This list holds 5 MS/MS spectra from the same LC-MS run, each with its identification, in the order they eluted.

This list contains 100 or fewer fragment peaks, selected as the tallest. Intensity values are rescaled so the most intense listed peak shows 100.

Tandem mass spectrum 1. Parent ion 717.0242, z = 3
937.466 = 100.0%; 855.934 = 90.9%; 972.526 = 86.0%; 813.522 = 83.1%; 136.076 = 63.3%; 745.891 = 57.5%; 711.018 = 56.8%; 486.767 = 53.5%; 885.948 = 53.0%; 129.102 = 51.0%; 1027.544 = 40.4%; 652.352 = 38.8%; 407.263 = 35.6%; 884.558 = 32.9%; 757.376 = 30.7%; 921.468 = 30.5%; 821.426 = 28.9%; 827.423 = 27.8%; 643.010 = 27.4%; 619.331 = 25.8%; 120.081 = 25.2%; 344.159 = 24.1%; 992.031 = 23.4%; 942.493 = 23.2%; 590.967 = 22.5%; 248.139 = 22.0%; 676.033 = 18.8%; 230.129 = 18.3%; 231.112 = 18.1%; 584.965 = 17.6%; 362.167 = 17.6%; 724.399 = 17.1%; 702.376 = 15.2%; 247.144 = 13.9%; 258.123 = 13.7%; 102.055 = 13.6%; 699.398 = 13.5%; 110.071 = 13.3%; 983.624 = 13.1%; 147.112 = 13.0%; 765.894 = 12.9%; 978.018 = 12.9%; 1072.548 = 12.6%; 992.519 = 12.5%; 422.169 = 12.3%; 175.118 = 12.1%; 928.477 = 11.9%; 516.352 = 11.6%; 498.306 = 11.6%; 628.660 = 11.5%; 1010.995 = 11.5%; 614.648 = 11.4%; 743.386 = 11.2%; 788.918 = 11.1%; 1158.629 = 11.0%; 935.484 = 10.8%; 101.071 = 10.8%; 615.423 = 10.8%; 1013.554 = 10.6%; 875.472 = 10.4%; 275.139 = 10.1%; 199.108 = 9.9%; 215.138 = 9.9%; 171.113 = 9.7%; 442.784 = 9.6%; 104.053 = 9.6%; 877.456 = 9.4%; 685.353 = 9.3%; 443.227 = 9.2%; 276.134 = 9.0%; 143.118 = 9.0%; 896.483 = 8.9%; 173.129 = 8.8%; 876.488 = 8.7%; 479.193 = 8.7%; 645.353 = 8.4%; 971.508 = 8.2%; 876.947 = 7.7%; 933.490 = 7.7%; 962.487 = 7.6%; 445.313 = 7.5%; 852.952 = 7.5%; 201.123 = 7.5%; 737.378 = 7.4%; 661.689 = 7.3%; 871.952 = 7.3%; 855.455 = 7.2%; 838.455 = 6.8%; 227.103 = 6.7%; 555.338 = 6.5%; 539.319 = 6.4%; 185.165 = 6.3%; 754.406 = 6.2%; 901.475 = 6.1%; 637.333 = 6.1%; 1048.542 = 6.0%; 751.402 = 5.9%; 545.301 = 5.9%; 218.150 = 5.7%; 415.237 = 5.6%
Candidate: QFYGYSNTVLSELNAMRR
Confidence: 99%
Not ruled out: -
Calculated mass: 2148.0422 Da; Precursor error: +4.0 ppm; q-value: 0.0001; Source protein: Uncharacterized protein (Amuc_1274, B2URL4); Taxon: Akkermansia muciniphila
Fragment annotation:
* 175.12 = y(1)+
* 545.30 = y(9)++
* 645.35 = y(11)++
* 702.38 = y(12)++
* 745.89 = y(13)++
* 827.42 = y(14)++
* 855.93 = y(15)++
* 937.47 = y(16)++
* 1011.00 = y(17)++
* 276.13 = b(2)+
* 1072.55 = y(9)-NH3+
* 737.38 = y(13)-NH3++
* 258.12 = b(2)-H2O+
* 422.17 = b(3)-NH3+
* 479.19 = b(4)-NH3+
* 101.07 = a(1)+
* 248.14 = a(2)+
* 711.02 = prec-H2O+++
* 102.06 = Imm-E
* 104.05 = Imm-M
* 120.08 = Imm-F
* 136.08 = Imm-Y

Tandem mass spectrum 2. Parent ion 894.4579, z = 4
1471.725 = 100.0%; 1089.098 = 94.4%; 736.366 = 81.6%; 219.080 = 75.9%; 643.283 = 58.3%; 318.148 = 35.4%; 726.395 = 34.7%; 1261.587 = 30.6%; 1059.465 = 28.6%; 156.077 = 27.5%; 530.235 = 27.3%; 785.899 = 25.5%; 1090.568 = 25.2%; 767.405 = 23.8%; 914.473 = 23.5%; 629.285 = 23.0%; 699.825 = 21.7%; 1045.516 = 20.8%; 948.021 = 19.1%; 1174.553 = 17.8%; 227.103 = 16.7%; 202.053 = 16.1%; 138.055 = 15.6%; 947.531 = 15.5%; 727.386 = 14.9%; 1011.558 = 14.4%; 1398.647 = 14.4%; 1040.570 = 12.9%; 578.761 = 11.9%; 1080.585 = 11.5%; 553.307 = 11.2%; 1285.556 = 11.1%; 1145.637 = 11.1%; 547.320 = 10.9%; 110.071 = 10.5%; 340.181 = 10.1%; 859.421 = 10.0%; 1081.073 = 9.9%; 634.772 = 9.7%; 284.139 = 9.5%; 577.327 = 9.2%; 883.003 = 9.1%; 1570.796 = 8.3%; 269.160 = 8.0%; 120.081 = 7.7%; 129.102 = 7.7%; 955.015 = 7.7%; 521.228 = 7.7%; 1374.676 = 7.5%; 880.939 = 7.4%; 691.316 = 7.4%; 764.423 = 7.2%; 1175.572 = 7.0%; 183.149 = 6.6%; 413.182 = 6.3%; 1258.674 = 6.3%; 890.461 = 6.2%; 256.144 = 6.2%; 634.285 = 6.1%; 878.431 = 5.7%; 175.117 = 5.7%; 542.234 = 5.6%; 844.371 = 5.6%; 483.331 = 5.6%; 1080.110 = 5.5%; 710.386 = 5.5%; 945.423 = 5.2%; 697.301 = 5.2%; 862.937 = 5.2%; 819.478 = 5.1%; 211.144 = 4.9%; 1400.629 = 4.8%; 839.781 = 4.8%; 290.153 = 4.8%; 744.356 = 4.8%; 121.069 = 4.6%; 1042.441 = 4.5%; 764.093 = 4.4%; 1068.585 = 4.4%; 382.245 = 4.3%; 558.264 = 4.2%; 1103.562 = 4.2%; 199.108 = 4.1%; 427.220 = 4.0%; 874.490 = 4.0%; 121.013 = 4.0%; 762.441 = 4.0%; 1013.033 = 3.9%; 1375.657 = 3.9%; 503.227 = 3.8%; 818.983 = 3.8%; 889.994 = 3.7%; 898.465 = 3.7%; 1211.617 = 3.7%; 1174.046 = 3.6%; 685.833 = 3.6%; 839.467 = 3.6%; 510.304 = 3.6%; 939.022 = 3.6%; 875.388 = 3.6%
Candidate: TTHYGHFTNPELPWEQLDETRLASLKQLLH
Confidence: 99%
Not ruled out: -
Calculated mass: 3573.8005 Da; Precursor error: +0.6 ppm; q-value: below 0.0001; Source protein: S-adenosylmethionine synthase (metK, B2UR09); Taxon: Akkermansia muciniphila
Fragment annotation:
* 156.08 = y(1)+
* 269.16 = y(2)+
* 382.25 = y(3)+
* 510.30 = y(4)+
* 762.44 = y(13)++
* 818.98 = y(14)++
* 883.00 = y(15)++
* 947.53 = y(16)++
* 1040.57 = y(17)++
* 1089.10 = y(18)++
* 726.40 = y(18)+++
* 1145.64 = y(19)++
* 764.09 = y(19)+++
* 1258.67 = y(21)++
* 839.47 = y(21)+++
* 503.23 = b(4)+
* 697.30 = b(6)+
* 844.37 = b(7)+
* 945.42 = b(8)+
* 1059.47 = b(9)+
* 530.24 = b(9)++
* 578.76 = b(10)++
* 1285.56 = b(11)+
* 643.28 = b(11)++
* 1398.65 = b(12)+
* 699.83 = b(12)++
* 874.49 = y(15)-NH3++
* 939.02 = y(16)-NH3++
* 1080.59 = y(18)-NH3++
* 542.23 = b(5)-H2O+
* 1042.44 = b(9)-NH3+
* 521.23 = b(9)-H2O++
* 634.29 = b(11)-H2O++
* 634.77 = b(11)-NH3++
* 691.32 = b(12)-NH3++
* 413.18 = int PWE
* 483.33 = int LKQL
* 110.07 = Imm-H
* 120.08 = Imm-F
* 764.42 = y(19)+++ isotope
* 819.48 = y(14)++ isotope
Apparently also in the isolation window: AM[Oxidation]VPLSEMFGYSTAIR/2 at m/z 894.93, with y(1)+ 175.12, b(2)+ 219.08, b(3)+ 318.15, y(5)+ 547.32, y(6)+ 710.39, b(7)+ 744.36, y(7)+ 767.41, y(8)+ 914.47, y(9)+ 1045.52, y(10)+ 1174.55, y(11)+ 1261.59, y(12)+ 1374.68, y(13)+ 1471.73, y(14)+ 1570.80

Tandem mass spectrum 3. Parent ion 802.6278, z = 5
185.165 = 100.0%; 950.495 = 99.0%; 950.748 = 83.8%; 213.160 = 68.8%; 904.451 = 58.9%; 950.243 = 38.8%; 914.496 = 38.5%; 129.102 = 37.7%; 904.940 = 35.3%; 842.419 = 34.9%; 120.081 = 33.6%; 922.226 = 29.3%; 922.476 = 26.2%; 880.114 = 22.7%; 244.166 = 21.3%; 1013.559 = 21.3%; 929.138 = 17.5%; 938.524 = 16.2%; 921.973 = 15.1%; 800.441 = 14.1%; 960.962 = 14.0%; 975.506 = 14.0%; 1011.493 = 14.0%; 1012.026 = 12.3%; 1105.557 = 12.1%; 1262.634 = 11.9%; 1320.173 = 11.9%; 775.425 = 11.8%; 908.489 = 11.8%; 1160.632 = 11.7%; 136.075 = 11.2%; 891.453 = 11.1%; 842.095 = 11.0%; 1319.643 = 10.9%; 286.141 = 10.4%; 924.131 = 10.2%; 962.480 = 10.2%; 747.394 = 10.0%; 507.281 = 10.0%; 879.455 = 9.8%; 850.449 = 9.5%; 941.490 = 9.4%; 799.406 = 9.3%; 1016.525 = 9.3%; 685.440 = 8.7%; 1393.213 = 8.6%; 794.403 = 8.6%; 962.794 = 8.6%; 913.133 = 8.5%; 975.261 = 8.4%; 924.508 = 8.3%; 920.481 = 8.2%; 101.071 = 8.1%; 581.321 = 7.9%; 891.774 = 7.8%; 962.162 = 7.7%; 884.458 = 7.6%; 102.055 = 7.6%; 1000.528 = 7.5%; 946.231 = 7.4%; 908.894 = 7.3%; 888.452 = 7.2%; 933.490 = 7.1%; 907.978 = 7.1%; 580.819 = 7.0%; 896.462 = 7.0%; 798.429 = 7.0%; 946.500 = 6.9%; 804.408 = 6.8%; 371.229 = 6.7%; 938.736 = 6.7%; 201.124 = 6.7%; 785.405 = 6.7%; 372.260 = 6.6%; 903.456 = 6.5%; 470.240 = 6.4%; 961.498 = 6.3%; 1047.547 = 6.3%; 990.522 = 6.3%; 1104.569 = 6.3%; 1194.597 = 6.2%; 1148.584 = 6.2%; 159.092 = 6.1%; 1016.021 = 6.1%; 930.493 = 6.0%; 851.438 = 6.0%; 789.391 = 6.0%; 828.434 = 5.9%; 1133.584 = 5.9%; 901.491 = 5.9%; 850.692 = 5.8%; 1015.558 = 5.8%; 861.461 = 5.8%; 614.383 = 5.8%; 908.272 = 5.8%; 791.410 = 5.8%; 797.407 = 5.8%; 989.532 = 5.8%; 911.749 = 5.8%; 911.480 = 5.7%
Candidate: IVLGDISYAEKKFDEAAKHYGVTAELFVNDAELKPK
Confidence: 90%
Not ruled out: -
Calculated mass: 4008.0884 Da; Precursor error: +3.5 ppm; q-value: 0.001; Source protein: Tetratricopeptide TPR_2 repeat protein (Amuc_1240, B2URI0); Taxon: Akkermansia muciniphila
Fragment annotation:
* 244.17 = y(2)+
* 372.26 = y(3)+
* 614.38 = y(5)+
* 800.44 = y(7)+
* 914.50 = y(8)+
* 1013.56 = y(9)+
* 507.28 = y(9)++
* 1160.63 = y(10)+
* 580.82 = y(10)++
* 1016.02 = y(18)++
* 1104.57 = y(29)+++
* 1133.58 = y(30)+++
* 213.16 = b(2)+
* 861.46 = b(8)+
* 950.50 = b(26)+++
* 129.10 = y(1)-H2O+
* 185.17 = a(2)+
* 286.14 = int LGD
* 371.23 = int ELK
* 102.06 = Imm-E
* 120.08 = Imm-F
* 136.08 = Imm-Y
* 581.32 = y(10)++ isotope
* 1016.53 = y(18)++ isotope

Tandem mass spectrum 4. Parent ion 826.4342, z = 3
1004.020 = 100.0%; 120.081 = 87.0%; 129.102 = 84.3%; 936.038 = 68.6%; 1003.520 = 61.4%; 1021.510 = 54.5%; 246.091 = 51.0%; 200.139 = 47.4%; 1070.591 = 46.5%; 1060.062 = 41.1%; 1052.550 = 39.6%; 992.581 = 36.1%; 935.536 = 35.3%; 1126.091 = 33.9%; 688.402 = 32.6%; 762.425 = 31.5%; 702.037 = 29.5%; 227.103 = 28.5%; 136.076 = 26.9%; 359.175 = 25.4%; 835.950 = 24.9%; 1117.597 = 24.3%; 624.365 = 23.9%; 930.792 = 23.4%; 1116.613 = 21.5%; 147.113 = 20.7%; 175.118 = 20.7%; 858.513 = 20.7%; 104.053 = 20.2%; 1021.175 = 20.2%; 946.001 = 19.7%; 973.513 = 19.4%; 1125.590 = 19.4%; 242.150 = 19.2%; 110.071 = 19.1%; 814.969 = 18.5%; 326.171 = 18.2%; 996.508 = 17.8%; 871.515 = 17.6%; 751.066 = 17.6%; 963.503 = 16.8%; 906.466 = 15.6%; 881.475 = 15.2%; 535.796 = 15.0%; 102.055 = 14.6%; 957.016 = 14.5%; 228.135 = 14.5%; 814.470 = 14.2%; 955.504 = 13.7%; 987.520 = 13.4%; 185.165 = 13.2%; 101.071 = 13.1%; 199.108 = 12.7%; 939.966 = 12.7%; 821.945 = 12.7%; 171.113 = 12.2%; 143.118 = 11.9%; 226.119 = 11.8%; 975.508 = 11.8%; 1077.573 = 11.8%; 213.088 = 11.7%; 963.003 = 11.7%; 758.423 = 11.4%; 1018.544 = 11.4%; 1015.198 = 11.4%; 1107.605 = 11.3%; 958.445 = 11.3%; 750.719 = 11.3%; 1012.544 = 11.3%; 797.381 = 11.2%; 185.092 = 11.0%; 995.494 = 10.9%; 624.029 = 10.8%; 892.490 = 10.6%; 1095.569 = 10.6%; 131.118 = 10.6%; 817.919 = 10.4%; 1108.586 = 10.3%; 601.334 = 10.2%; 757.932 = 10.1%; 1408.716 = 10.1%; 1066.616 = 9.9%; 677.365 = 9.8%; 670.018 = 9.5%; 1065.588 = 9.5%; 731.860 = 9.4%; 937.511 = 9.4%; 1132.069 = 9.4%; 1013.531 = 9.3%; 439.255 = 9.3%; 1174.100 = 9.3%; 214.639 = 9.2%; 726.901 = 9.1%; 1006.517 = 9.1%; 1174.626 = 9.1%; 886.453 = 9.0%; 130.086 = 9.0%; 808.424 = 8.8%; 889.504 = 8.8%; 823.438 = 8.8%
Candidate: NLPEVLYLQGEAYLKQNELDK
Confidence: 90%
Not ruled out: -
Calculated mass: 2476.2850 Da; Precursor error: -1.7 ppm; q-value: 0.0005; Source protein: Tetratricopeptide TPR_2 repeat protein (Amuc_0544, B2UP12); Taxon: Akkermansia muciniphila
Fragment annotation:
* 147.11 = y(1)+
* 906.47 = y(15)++
* 963.00 = y(16)++
* 1012.54 = y(17)++
* 1125.59 = y(19)++
* 228.14 = b(2)+
* 1070.59 = b(9)+
* 987.52 = b(17)++
* 1108.59 = b(19)++
* 129.10 = y(1)-H2O+
* 130.09 = y(1)-NH3+
* 1004.02 = y(17)-NH3++
* 200.14 = a(2)+
* 101.07 = Imm-Q
* 102.06 = Imm-E
* 136.08 = Imm-Y
* 963.50 = y(16)++ isotope
* 1126.09 = y(19)++ isotope

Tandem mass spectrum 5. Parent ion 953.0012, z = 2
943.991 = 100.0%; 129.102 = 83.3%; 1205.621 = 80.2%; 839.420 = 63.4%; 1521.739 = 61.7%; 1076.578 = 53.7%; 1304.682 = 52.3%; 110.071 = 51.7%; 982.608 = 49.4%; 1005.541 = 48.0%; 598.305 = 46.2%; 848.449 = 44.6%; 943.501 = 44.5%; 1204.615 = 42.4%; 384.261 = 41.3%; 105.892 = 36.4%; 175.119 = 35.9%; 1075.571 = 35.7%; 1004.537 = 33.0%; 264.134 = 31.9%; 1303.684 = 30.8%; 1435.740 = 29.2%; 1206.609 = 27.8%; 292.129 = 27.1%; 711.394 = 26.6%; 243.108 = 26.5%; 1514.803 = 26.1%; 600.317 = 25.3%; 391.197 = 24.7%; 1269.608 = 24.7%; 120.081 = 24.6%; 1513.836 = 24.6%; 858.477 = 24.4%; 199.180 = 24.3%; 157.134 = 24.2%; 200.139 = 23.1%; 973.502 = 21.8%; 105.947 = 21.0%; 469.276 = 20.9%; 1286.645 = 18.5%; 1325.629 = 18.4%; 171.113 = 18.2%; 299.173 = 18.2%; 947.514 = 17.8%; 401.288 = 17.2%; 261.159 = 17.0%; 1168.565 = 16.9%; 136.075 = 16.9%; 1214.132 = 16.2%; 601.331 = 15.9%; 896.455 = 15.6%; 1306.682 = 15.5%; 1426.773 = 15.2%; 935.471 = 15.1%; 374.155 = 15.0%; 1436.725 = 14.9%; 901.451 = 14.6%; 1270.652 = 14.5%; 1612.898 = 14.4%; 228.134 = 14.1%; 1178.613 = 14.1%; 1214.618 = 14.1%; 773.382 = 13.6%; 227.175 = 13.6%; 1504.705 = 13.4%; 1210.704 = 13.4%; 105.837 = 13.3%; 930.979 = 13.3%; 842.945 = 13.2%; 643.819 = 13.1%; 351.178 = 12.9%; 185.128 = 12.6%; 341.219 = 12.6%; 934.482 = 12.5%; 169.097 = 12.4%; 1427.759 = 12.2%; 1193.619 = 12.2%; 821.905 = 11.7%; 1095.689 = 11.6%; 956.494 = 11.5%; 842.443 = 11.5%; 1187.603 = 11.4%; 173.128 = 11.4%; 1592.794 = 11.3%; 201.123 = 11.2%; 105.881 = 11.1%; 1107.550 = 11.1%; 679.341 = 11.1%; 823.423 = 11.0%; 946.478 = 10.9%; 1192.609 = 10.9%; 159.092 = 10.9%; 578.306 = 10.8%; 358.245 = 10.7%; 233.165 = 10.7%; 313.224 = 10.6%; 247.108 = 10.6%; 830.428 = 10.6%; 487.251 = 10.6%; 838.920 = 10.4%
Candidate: LAKAPVSMSNMLGMWLR
Confidence: 90%
Not ruled out: -
Calculated mass: 1903.9835 Da; Precursor error: +2.3 ppm; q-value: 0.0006; Source protein: Flotillin-like protein FloA (floA, B2UQ16); Taxon: Akkermansia muciniphila
Fragment annotation:
* 175.12 = y(1)+
* 1107.55 = y(9)+
* 1325.63 = y(11)+
* 1521.74 = y(13)+
* 896.46 = y(16)++
* 185.13 = b(2)+
* 313.22 = b(3)+
* 384.26 = b(4)+
* 1504.71 = y(13)-NH3+
* 157.13 = a(2)+
* 943.99 = prec-H2O++
* 159.09 = Imm-W

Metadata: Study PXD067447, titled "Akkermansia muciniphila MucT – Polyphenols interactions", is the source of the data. The sample material stems from Akkermansia muciniphila ATCC BAA-835. Sample conditions: strain: MucT (ATCC BAA-835); material: cells; medium: basal medium; treatment: vehicle control; time: 21 h. The proteins had been digested by trypsin. Instrument = Orbitrap Exploris 480; fragmentation = HCD.